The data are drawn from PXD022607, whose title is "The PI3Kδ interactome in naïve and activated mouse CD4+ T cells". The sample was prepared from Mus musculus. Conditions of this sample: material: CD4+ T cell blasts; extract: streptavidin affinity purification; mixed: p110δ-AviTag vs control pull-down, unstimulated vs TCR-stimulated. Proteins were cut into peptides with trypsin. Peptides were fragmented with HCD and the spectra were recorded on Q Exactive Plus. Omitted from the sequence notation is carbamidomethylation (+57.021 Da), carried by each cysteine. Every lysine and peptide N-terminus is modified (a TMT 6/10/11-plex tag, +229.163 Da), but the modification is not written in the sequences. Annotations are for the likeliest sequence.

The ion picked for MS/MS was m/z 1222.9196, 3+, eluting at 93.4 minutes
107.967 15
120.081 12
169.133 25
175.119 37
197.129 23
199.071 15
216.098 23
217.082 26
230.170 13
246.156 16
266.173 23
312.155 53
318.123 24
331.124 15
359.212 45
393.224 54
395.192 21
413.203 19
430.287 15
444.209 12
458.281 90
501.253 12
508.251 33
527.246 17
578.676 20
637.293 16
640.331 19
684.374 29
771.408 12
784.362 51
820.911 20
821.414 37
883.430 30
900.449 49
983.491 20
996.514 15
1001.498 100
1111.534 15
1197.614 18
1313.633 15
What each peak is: 175.12 (y1), 246.16 (y2), 393.22 (y3), 508.25 (y4), 637.29 (y5), 784.36 (y6), 883.43 (y7), 996.51 (y8), 1111.53 (y9), 359.21 (b1), 458.28 (b2), 684.37 (b4), 771.41 (b5), 900.45 (b6), 1001.50 (b7), 1197.61 (b9), 983.49 (b7-H2O), 430.29 (a2), 169.13 (internal VP-CO), 197.13 (internal VP), 199.07 (internal ES-H2O), 216.10 (internal TN), 217.08 (internal ES), 312.16 (internal PVD), 331.12 (internal DTN), 413.20 (internal VPES), 444.21 (internal DTNL), 527.25 (internal PVDTN), 640.33 (internal PVDTNL), 120.08 (Imm-F), 230.17 (intact tag)
Ranked matches: {"EVPESETPVDTNLIELDTNDDDIVFEDFAR": "very high, 99%"}
Formula: C156[13C]4H245N36[15N]O61; Theoretical neutral mass: 3665.7311 Da; Explained intensity: 83%; Source protein: Beta-arrestin-1 (Arrb1, Q8BWG8); Location: 364-393; Organism: Mus musculus; Neutral mass: 3665.737 Da; Order taken from the database: P3-E4, P8-V9, D10-D21